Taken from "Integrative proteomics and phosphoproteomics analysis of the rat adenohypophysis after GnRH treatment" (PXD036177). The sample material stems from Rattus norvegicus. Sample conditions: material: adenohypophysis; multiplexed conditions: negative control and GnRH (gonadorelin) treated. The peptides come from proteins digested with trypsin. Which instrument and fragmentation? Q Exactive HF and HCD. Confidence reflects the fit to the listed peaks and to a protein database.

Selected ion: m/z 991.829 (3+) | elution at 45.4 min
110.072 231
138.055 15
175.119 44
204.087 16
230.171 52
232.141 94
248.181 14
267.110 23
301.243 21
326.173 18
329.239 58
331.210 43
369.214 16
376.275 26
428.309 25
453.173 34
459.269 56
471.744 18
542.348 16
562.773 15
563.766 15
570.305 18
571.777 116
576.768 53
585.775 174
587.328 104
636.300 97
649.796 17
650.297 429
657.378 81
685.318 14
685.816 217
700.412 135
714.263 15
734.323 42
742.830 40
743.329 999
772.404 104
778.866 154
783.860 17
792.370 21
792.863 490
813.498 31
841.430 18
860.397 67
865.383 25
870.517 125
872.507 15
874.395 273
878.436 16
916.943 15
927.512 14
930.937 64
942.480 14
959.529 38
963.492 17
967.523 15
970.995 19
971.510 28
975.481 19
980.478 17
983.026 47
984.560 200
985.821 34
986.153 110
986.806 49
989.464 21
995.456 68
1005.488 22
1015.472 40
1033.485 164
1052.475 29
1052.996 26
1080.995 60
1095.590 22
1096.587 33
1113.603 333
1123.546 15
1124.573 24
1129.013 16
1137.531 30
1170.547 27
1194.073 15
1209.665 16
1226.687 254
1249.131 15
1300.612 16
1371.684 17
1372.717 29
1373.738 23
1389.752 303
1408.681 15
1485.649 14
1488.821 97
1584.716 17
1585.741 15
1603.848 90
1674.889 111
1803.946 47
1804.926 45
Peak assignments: 110.072: immonium H | 175.119: y1 | 230.171: tag ion | 232.141: y2 | 267.110: int. HE | 301.243: a1 | 329.239: b1 | 331.210: y3 | 428.309: b2 | 453.173: int. HEAD | 459.269: y4 | 542.348: b3 | 570.305: y5-NH3 | 576.768: b8-H2O++ | 585.775: b8++ | 587.328: y5 | 650.297: b9++ | 657.378: b4 | 685.816: b10++ | 700.412: y6 | 734.323: b11-H2O++ | 743.329: b11++ | 772.404: b5 | 783.860: b12-H2O++ | 792.863: b12++ | 813.498: y7 | 865.383: b13-H2O++ | 870.517: y8 | 874.395: b13++ | 930.937: b14++ | 970.995: y17++ | 984.560: y9 | 985.821: parent-H2O+++ | 986.153: parent-NH3+++ | 995.456: b15++ | 1005.488: a7 | 1015.472: b7-H2O | 1033.485: b7 | 1052.475: b16++ | 1080.995: b17++ | 1095.590: y10-H2O | 1096.587: y10-NH3 | 1113.603: y10 | 1129.013: b18-NH3++ | 1137.531: b18++ | 1170.547: b8 | 1194.073: b19++ | 1209.665: y11-NH3 | 1226.687: y11 | 1372.717: y12-NH3 | 1389.752: y12 | 1485.649: b11 | 1488.821: y13 | 1584.716: b12 | 1603.848: y14 | 1674.889: y15
Sequence: (tmt)-VVNDDC(cam)THEADVYIENGIIQQVGR
Estimated confidence: confident
Other candidates: nothing close
Modifications: a TMT 6/10/11-plex tag on the N-terminus and carbamidomethylation on C6 | Formula: C123[13C]4H202N35[15N]O44S | Monoisotopic mass: 2972.4501 Da | Bond coverage: 22 of 23 | From protein: Dihydropyrimidinase-related protein 5 (Dpysl5, Q9JHU0) | Protein's organism: Rattus norvegicus | Measured neutral mass: 2972.465 Da